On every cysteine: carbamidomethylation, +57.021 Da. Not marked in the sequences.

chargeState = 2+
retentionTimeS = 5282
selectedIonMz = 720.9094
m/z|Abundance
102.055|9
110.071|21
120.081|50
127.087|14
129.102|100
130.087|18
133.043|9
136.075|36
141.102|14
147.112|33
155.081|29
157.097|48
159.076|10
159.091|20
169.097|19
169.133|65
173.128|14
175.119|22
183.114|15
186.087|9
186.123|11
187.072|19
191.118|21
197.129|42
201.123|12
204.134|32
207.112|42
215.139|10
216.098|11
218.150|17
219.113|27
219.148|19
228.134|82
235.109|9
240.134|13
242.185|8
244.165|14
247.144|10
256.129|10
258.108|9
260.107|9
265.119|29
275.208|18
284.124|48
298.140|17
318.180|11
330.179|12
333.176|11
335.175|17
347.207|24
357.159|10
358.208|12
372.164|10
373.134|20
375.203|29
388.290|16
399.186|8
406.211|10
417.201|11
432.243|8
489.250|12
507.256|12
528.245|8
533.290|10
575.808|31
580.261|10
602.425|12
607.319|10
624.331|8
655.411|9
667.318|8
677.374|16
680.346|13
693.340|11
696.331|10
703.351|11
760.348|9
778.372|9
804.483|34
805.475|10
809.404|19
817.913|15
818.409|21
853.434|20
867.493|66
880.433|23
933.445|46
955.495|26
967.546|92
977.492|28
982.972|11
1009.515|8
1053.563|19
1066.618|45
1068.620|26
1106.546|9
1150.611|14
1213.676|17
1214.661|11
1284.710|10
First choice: GVAFVYSDTLLKK
Estimated probability: 99%
Chemical formula: C68H109N15O19
Calculated monoisotopic mass: 1439.8024 Da
Matched intensity: 33%
Bond coverage: 9 of 12
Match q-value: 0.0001
Protein match: Sulfatase N-terminal domain-containing protein (DPMN_016123, A0A9D4N937)
Protein positions: 264-276
Observed mass: 1439.804 Da
Assignments: 120.081 -> imm(F) | 129.102 -> a2 | 130.087 -> y1-NH3 | 136.075 -> imm(Y) | 147.112 -> y1 | 157.097 -> b2 | 228.134 -> b3 | 275.208 -> y2 | 318.180 -> int(VAF) | 347.207 -> a4 | 375.203 -> b4 | 388.290 -> y3 | 417.201 -> int(SDTL) | 602.425 -> y5 | 804.483 -> y7 | 967.546 -> y8 | 1066.618 -> y9 | 1213.676 -> y10 | 1284.710 -> y11
Likely interfering peptide: EYPGEPDALLNPK/2 at m/z 721.86, with 244.165 -> y2 | 358.208 -> y3 | 655.411 -> y6 | 867.493 -> y8 | 1053.563 -> y10 | 1150.611 -> y11

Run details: Organism of origin: Dreissena rostriformis bugensis. Experimental condition: material: digestive gland. The digesting enzyme was trypsin. Measured on Q Exactive HF-X.